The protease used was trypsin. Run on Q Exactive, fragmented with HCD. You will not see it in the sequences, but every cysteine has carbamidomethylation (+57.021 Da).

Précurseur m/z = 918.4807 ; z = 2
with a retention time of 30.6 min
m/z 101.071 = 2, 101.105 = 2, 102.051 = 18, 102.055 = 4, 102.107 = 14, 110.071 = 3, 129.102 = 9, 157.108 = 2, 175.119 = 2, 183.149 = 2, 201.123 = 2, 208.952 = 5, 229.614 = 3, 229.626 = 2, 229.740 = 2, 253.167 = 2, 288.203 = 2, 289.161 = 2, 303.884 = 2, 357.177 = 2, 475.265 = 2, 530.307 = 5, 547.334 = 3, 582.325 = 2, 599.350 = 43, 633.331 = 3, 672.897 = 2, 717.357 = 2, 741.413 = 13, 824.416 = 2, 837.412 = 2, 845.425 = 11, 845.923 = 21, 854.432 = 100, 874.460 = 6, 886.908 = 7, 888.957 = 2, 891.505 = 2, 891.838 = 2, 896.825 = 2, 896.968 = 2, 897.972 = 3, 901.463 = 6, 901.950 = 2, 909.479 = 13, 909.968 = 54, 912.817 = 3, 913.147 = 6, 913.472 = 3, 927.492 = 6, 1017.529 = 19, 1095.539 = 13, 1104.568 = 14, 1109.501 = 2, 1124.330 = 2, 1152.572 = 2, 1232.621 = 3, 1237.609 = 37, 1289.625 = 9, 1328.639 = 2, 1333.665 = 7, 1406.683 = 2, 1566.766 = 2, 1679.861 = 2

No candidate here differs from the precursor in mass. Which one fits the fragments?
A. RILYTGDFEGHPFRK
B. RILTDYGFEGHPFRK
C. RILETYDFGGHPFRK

Option B, RILTDYGFEGHPFRK.

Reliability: near certain
Labelled peaks: {"909.968": "precursor-NH3 2+", "599.350": "b5", "1237.609": "y10", "845.923": "b14 2+ iso1", "1017.529": "y8", "741.413": "y6", "909.479": "precursor-H2O 2+", "1095.539": "b9", "845.425": "b14 2+", "129.102": "y1-H2O", "1289.625": "b11", "530.307": "y4-NH3", "102.055": "imm E", "547.334": "y4", "110.071": "imm H", "1679.861": "y14", "582.325": "b5-NH3", "1566.766": "y13", "1152.572": "b10", "253.167": "b2-NH3"}